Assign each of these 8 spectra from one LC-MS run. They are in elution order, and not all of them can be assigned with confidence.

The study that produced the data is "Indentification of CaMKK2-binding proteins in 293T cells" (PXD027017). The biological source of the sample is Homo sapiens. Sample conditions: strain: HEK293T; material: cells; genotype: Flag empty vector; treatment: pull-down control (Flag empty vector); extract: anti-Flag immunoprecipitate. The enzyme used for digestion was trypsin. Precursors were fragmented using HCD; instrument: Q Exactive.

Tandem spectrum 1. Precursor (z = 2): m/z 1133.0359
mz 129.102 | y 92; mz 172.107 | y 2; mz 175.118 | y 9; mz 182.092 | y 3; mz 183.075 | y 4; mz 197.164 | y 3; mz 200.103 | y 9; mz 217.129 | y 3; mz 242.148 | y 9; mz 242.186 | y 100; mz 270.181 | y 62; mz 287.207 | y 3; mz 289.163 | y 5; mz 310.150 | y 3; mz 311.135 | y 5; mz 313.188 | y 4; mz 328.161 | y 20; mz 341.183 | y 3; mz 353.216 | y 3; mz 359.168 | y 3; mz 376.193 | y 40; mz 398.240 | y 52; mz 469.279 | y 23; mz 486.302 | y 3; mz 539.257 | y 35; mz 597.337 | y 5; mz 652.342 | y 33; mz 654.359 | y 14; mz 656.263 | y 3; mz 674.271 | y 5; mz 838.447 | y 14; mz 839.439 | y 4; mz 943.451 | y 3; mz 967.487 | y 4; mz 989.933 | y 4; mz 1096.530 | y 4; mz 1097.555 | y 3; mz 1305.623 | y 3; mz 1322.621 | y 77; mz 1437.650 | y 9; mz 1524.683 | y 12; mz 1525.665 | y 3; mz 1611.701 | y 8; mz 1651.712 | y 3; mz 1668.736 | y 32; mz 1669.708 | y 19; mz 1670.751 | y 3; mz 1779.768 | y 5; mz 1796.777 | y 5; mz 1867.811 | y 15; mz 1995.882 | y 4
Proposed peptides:
* [Carbamidomethyl]-VLQAQGSSDPEEESVLYSNR | 70%
Marked peaks:
y1+ 175.118
y2+ 289.163
y3+ 376.193
y4+ 539.257
y5+ 652.342
y7+ 838.447
y8+ 967.487
y9+ 1096.530
y11+ 1322.621
y12+ 1437.650
y13+ 1524.683
y14+ 1611.701
y15+ 1668.736
y16+ 1796.777
y17+ 1867.811
y18+ 1995.882
b2+ 270.181
b3+ 398.240
b4+ 469.279
b5+ 597.337
b6+ 654.359
b9+ 943.451
y3-NH3+ 359.168
y15-NH3+ 1651.712
y16-NH3+ 1779.768
y18-NH3++ 989.933
a1+ 129.102
a2+ 242.186
int. QA-CO 172.107
int. QA 200.103
int. LQ 242.148
int. LQA 313.188
int. QAQ 328.161

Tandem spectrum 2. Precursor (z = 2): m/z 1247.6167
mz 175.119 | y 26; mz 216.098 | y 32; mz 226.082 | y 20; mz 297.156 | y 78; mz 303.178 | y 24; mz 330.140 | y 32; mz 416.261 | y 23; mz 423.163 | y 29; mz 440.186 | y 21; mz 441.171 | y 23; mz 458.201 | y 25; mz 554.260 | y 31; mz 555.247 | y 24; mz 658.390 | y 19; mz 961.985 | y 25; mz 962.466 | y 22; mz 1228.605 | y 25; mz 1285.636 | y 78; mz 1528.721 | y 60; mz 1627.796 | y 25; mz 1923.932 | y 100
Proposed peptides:
* QNSQLPAQVQN[Deamidated]GPSQEELEIQR | 98%
Marked peaks:
y1+ 175.119
y2+ 303.178
y3+ 416.261
y5+ 658.390
y10+ 1228.605
y11+ 1285.636
y13+ 1528.721
y14+ 1627.796
y17+ 1923.932
y17++ 962.466
b3+ 330.140
b4+ 458.201
b2-NH3+ 226.082
b4-H2O+ 440.186
b4-NH3+ 441.171
b5-NH3+ 554.260
int. SQ 216.098
int. PAQ 297.156

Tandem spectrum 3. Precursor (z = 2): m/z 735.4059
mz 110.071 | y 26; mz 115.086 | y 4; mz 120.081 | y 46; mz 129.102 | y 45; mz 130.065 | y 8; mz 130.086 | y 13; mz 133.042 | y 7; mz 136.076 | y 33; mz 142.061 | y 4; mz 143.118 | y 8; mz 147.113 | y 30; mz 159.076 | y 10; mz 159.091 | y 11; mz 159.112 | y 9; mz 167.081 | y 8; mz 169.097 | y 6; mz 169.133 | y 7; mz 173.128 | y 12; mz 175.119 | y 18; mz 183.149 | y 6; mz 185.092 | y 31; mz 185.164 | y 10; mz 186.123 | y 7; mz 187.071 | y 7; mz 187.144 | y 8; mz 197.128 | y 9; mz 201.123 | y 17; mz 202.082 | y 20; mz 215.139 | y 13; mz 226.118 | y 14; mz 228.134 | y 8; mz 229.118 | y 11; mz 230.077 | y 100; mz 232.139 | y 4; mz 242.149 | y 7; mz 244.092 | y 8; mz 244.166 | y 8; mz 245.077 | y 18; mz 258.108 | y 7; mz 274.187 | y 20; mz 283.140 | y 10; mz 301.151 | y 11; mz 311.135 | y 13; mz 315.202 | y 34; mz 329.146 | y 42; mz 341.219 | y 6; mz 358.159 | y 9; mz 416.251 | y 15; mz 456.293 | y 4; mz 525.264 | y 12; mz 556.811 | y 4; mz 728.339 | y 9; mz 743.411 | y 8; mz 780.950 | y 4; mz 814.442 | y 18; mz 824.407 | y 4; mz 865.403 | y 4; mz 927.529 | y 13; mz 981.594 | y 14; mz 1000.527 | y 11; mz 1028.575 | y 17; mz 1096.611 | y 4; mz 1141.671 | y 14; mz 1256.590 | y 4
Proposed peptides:
* [Carbamidomethyl]-DGVLTLANNVTPAK | 40%
* D[Carbamidomethyl]GVLTLANNVTPAK | 30%
Too few site-determining ions to place the modification firmly.
Marked peaks for the leading candidate:
y1+ 147.113
y3+ 315.202
y4+ 416.251
y7+ 743.411
y8+ 814.442
y9+ 927.529
y10+ 1028.575
y11+ 1141.671
b2+ 230.077
b3+ 329.146
y1-H2O+ 129.102
y1-NH3+ 130.086
y2-NH3+ 201.123
b3-H2O+ 311.135
b5-H2O+ 525.264
b8-NH3+ 824.407
a2+ 202.082
a3+ 301.151
int. PA 169.097
int. LT-CO 187.144
int. LT-H2O 197.128
int. LT 215.139

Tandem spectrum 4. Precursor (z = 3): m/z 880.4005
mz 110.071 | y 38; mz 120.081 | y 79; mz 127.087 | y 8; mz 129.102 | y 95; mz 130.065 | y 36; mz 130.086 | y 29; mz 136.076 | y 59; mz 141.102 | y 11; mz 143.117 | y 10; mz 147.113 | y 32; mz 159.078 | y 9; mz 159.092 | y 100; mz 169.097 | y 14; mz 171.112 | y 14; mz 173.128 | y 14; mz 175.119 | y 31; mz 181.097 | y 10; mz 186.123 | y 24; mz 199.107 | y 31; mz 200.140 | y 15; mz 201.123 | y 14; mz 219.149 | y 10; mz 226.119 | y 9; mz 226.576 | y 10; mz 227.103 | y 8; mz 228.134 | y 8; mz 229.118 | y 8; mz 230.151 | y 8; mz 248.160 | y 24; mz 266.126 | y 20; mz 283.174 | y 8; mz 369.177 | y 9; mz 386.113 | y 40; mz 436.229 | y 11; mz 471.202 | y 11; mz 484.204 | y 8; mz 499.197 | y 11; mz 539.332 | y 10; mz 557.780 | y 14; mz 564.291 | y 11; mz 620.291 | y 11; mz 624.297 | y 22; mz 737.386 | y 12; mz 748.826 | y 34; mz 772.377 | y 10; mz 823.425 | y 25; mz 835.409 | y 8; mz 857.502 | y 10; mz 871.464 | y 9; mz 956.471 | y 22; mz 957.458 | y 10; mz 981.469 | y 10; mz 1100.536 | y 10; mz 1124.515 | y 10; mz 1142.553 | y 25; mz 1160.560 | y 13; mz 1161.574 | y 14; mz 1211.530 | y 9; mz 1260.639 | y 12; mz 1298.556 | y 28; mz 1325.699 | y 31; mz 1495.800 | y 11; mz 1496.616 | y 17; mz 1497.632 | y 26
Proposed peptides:
* LSGKPGVDDSWPTSDDEDLNFDTK isolated at M+1 | 90%
Marked peaks:
y1+ 147.113
y2+ 248.160
y5+ 624.297
y6+ 737.386
y8+ 981.469
y10+ 1211.530
y11+ 1298.556
y13+ 1496.616
y13++ 748.826
b2+ 201.123
b10+ 956.471
b11+ 1142.553
y1-H2O+ 129.102
y1-NH3+ 130.086
b11-H2O+ 1124.515
a2+ 173.128
a3+ 230.151
int. PGVD 369.177
int. PGVDD 484.204
imm. F 120.081
imm. W 159.092
y13+ 13C 1497.632

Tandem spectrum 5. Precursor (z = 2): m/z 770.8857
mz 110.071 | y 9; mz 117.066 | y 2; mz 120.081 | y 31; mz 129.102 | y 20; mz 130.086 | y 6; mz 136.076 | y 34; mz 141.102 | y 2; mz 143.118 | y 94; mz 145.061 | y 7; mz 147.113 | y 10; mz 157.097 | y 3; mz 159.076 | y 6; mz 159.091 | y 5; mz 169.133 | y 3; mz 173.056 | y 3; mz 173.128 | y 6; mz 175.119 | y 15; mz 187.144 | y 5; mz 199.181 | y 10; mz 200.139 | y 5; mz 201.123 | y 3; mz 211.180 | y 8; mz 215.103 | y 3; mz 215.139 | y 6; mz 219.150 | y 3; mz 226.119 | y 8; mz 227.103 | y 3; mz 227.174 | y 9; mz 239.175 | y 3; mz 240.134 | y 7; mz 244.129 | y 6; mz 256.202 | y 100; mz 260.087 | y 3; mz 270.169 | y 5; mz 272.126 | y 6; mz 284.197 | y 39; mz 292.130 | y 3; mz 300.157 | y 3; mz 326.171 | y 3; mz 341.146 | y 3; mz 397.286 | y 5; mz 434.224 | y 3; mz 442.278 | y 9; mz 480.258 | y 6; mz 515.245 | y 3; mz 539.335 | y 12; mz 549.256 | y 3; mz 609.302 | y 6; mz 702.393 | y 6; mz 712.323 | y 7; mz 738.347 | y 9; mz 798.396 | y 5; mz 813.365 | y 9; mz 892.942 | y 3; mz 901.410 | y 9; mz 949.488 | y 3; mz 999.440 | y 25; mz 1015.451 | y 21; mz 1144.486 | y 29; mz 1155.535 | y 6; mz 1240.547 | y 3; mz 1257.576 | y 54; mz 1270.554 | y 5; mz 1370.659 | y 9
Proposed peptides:
* [Carbamidomethyl]-LLLENYEEYAAR | 75%
Marked peaks:
y1+ 175.119
y4+ 480.258
y5+ 609.302
y6+ 738.347
y7+ 901.410
y8+ 1015.451
y9+ 1144.486
y10+ 1257.576
y11+ 1370.659
b2+ 284.197
b3+ 397.286
y10-NH3+ 1240.547
a1+ 143.118
a2+ 256.202
int. LL-CO 199.181
int. LL 227.174
imm. Y 136.076

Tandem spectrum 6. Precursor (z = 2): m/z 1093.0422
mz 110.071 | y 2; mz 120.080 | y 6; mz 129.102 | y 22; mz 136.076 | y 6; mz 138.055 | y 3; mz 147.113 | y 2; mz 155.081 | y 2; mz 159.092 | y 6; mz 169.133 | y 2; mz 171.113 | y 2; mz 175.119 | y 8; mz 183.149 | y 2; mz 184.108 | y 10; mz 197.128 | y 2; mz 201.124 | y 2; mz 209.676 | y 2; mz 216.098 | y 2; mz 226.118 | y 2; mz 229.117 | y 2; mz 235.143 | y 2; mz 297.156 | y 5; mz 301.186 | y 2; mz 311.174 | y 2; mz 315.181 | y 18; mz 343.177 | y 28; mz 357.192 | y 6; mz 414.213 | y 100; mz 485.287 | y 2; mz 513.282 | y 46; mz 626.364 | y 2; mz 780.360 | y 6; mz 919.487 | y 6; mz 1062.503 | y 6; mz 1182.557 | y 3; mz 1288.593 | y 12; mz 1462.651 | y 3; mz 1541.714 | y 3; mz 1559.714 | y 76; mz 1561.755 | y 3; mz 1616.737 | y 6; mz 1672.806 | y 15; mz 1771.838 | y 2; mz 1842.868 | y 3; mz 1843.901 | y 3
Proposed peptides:
* [Carbamidomethyl]-VWAVLPSSPEAC[Carbamidomethyl]GAASLQER | 40%
Marked peaks:
y1+ 175.119
y10+ 1062.503
y12+ 1288.593
y14+ 1462.651
y15+ 1559.714
y15++ 780.360
y16+ 1672.806
b2+ 343.177
b3+ 414.213
b4+ 513.282
b5+ 626.364
y15-H2O+ 1541.714
a1+ 129.102
a2+ 315.181
a4+ 485.287
int. AV 171.113
int. SL 201.124
int. WAV 357.192
imm. W 159.092

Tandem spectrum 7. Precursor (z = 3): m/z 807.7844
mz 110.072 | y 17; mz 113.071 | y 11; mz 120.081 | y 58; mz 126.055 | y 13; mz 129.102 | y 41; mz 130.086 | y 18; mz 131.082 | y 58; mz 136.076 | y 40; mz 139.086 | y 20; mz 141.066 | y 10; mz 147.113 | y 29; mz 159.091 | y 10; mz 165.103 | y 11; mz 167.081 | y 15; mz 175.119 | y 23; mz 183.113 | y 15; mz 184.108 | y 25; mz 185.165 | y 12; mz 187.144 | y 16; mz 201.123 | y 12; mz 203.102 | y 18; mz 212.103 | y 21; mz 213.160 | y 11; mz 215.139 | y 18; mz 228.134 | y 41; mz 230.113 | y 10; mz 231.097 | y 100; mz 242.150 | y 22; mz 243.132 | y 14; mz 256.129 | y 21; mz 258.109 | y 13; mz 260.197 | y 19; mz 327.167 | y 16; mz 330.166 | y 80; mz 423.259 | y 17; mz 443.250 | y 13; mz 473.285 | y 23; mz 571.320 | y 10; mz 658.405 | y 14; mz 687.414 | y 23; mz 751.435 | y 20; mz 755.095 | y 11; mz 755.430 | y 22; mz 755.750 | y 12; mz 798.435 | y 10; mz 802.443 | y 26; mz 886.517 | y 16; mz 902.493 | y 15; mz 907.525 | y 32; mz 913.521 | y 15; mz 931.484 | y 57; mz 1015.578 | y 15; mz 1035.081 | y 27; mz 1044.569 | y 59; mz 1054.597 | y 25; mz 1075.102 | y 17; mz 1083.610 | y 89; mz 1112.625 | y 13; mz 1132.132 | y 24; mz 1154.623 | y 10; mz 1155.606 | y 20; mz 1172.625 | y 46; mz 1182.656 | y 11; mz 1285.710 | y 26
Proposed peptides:
* [Carbamidomethyl]-TPPPRPPLPTQQFGVSLQYLK | 80%
Marked peaks:
y1+ 147.113
y2+ 260.197
y3+ 423.259
y6+ 751.435
y8+ 907.525
y9+ 1054.597
y10+ 1182.656
y18++ 1035.081
y19++ 1083.610
y20++ 1132.132
y20+++ 755.095
b2+ 256.129
b8+ 913.521
y1-H2O+ 129.102
y1-NH3+ 130.086
y14-H2O++ 802.443
y19-NH3++ 1075.102
a1+ 131.082
a2+ 228.134
int. PTQ 327.167
int. PPRPPL 658.405
imm. F 120.081
imm. Y 136.076
y20+++ 13C 755.430

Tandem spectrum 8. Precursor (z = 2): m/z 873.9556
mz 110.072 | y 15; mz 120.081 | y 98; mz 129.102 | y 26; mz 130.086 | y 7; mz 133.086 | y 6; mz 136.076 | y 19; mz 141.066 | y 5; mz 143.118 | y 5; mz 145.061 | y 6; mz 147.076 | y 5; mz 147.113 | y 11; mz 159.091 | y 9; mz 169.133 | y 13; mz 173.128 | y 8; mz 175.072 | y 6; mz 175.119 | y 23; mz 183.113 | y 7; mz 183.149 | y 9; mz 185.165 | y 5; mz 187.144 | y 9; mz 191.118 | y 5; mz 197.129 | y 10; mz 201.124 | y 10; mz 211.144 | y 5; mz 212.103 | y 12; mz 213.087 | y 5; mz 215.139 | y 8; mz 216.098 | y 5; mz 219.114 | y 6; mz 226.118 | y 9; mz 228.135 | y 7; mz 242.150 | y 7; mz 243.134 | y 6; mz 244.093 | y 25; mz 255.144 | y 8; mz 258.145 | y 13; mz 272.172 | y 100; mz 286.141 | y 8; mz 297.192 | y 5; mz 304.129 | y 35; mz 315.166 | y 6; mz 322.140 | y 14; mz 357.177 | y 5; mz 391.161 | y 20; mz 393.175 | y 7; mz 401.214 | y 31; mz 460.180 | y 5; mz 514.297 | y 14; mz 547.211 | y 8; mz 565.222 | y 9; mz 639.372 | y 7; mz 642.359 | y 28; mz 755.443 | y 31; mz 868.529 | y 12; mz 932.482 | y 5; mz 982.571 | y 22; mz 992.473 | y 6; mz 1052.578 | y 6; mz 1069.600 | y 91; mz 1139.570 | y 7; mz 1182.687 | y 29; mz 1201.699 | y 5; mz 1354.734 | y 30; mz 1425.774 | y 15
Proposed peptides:
* SSFAD[Carbamidomethyl]ISNLLQIEPR | 90%
Marked peaks:
y1+ 175.119
y2+ 272.172
y3+ 401.214
y4+ 514.297
y5+ 642.359
y6+ 755.443
y7+ 868.529
y8+ 982.571
y9+ 1069.600
y10+ 1182.687
y11+ 1354.734
y12+ 1425.774
b2+ 175.072
b3+ 322.140
b4+ 393.175
b5+ 565.222
b9+ 992.473
y2-NH3+ 255.144
y9-NH3+ 1052.578
b3-H2O+ 304.129
b5-H2O+ 547.211
a2+ 147.076
int. IS-CO 173.128
int. IS-H2O 183.113
int. FA-CO 191.118
int. IS 201.124
int. IE-CO 215.139
int. AD[Carbamidomethyl]-CO 216.098
int. FA 219.114
int. NL 228.135
int. LQ 242.150
int. IE 243.134
int. AD[Carbamidomethyl] 244.093
int. D[Carbamidomethyl]I-CO 258.145
int. D[Carbamidomethyl]I 286.141
int. ISN 315.166
int. AD[Carbamidomethyl]I 357.177
int. FAD[Carbamidomethyl] 391.161
imm. F 120.081